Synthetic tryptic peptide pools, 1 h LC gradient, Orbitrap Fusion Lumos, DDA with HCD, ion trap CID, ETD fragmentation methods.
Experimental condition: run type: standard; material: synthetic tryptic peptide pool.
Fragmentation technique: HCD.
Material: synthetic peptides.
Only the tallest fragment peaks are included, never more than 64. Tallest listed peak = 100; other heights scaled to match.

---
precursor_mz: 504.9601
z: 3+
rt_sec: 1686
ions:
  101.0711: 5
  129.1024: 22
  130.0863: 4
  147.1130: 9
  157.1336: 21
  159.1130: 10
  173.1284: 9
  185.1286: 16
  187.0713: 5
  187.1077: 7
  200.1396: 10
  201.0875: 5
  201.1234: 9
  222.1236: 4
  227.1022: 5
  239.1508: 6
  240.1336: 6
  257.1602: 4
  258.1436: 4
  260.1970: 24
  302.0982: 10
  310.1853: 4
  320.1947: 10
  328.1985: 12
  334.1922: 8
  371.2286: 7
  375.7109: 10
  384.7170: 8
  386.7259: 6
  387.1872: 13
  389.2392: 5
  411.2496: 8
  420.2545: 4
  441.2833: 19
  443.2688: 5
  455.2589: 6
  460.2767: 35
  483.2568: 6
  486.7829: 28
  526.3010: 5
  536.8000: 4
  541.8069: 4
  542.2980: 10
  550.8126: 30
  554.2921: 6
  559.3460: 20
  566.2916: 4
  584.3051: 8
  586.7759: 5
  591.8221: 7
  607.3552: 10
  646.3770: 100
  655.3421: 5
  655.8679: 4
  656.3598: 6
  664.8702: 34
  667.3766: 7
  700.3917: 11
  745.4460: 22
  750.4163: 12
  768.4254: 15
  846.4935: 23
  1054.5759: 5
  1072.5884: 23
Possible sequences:
1. LAKQPETVSVAELK [99%]
Formula: C67H117N17O22
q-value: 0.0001
Precursor neutral mass: 1511.858 Da
Residues whose order the peaks leave open: K3-Q4, P5-E6
Labelled peaks: 646.3770 [y6], 460.2767 [y4], 664.8702 [y12^2], 260.1970 [y2], 1072.5884 [y10], 846.4935 [y8], 129.1024 [y1-H2O], 745.4460 [y7], 157.1336 [a2], 559.3460 [y5], 441.2833 [b4], 185.1286 [b2], 768.4254 [b7], 387.1872 [int SVAE], 750.4163 [b7-H2O], 328.1985 [int AKQ], 700.3917 [y13^2], 159.1130 [int VS-CO], 375.7109 [b7-H2O^2], 200.1396 [int AK], 173.1284 [int TV-CO], 147.1130 [y1], 201.1234 [int TV], 334.1922 [b6^2], 384.7170 [b7^2], 591.8221 [y11-H2O^2], 667.3766 [b6], 371.2286 [y3-H2O], 187.1077 [int VS], 483.2568 [int KQPE], 656.3598 [y12-NH3^2], 240.1336 [int SVA-H2O], 389.2392 [y3], 1054.5759 [y10-H2O], 201.0875 [int AE], 227.1022 [int PE], 101.0711 [imm Q], 655.8679 [y12-H2O^2], 257.1602 [int KQ], 536.8000 [y10^2], 130.0863 [y1-NH3], 258.1436 [int SVA]